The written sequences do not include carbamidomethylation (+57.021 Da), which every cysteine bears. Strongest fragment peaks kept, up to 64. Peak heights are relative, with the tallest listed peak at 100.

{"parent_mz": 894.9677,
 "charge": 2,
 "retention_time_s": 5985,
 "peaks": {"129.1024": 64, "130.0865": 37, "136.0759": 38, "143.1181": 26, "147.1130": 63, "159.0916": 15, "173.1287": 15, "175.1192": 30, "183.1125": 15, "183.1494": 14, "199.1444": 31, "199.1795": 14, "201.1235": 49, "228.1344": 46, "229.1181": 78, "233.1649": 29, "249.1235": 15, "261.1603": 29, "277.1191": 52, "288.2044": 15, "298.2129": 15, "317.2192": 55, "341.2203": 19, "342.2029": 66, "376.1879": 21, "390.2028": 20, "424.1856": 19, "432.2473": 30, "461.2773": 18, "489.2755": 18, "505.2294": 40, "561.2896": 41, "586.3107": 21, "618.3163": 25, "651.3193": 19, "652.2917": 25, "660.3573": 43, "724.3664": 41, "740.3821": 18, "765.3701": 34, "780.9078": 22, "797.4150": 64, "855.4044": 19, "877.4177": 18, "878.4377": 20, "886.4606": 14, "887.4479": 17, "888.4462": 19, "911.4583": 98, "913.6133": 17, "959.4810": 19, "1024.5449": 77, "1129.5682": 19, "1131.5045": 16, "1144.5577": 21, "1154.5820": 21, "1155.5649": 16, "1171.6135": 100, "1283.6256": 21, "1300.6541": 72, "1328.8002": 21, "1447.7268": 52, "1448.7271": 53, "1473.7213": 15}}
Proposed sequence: LDIFEFLNHVEDGLK [secure]
Calculated mass: 1787.9094 Da
Mass error: +6.4 ppm
Explained intensity: 73%
Bonds covered: 12 of 14
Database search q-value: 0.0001
Protein: Cullin-associated NEDD8-dissociated protein 1 (CAND1, Q86VP6)
Protein's organism: Homo sapiens
Precursor neutral mass: 1787.921 Da
Order not shown by the fragments: L1-D2, G13-L14
Annotation: 129.1024: y1-H2O | 130.0865: y1-NH3 | 147.1130: y1 | 201.1235: a2 | 228.1344: LN internal | 229.1181: b2 | 233.1649: IF-CO internal | 249.1235: FE-CO internal | 261.1603: IF internal | 277.1191: FE internal | 317.2192: y3 | 342.2029: b3 | 376.1879: DIF internal | 390.2028: y7-H2O^2+ | 424.1856: FEF internal | 432.2473: y4 | 461.2773: a4 | 489.2755: b4 | 505.2294: DIFE internal | 561.2896: y5 | 586.3107: y10^2+ | 618.3163: b5 | 660.3573: y6 | 724.3664: y12^2+ | 780.9078: y13^2+ | 797.4150: y7 | 911.4583: y8 | 1024.5449: y9 | 1129.5682: b9 | 1154.5820: y10-NH3 | 1171.6135: y10 | 1283.6256: y11-NH3 | 1300.6541: y11 | 1447.7268: y12 | 1448.7271: y12 isotope

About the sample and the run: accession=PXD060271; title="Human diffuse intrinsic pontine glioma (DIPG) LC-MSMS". Sample from Homo sapiens. Sample conditions: material: cells; extract: anti-Flag immunoprecipitation. Protein digestion was performed with trypsin. Mass spectrometer: Q Exactive HF. Fragmentation method: HCD.